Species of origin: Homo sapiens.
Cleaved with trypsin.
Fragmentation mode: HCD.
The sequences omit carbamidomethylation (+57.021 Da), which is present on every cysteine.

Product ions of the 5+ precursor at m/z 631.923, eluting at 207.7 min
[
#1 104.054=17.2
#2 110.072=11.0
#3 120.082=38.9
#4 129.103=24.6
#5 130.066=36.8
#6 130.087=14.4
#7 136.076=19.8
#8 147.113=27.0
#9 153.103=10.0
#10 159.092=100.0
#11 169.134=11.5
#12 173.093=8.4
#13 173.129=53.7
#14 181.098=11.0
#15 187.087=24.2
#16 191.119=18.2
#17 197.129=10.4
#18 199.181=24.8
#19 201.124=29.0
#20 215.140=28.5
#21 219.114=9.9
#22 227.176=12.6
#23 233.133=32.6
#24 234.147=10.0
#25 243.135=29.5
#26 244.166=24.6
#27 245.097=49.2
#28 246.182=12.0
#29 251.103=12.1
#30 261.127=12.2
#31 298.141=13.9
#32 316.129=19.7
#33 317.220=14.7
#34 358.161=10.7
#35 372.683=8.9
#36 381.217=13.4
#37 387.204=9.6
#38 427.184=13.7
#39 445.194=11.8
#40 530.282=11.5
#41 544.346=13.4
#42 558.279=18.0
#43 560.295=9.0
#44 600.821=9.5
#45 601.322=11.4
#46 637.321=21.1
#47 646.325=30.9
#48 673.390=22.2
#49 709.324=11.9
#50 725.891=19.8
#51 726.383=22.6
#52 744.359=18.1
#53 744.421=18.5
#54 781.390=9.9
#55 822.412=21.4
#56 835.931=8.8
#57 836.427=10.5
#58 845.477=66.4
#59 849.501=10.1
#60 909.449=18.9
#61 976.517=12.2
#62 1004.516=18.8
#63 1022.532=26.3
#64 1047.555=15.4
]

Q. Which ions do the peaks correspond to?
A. 147.113 is y1 | 246.182 is y2 | 317.220 is y3 | 544.346 is y5 | 673.390 is y6 | 744.421 is y7 | 845.477 is y8 | 976.517 is y9 | 1047.555 is y10 | 646.325 is y12 2+ | 243.135 is b2 | 358.161 is b3 | 445.194 is b4 | 558.279 is b5 | 744.359 is b6 | 129.103 is y1-H2O | 130.087 is y1-NH3 | 637.321 is y12-H2O 2+ | 427.184 is b4-H2O | 215.140 is a2 | 530.282 is a5 | 173.093 is internal TA | 173.129 is internal SL-CO | 201.124 is internal SL | 245.097 is internal PM(+15.99) | 387.204 is internal SLW | 104.054 is immonium M | 110.072 is immonium H | 159.092 is immonium W

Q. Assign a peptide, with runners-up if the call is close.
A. LEDSLWVSLTDQHVQLPM(+15.99)AMTAENLAVK (confidence 99%)

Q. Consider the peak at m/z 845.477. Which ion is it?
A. m/z: 845.477 | Ion: y8 | Description: the last 8 residues (TAENLAVK), charge 1+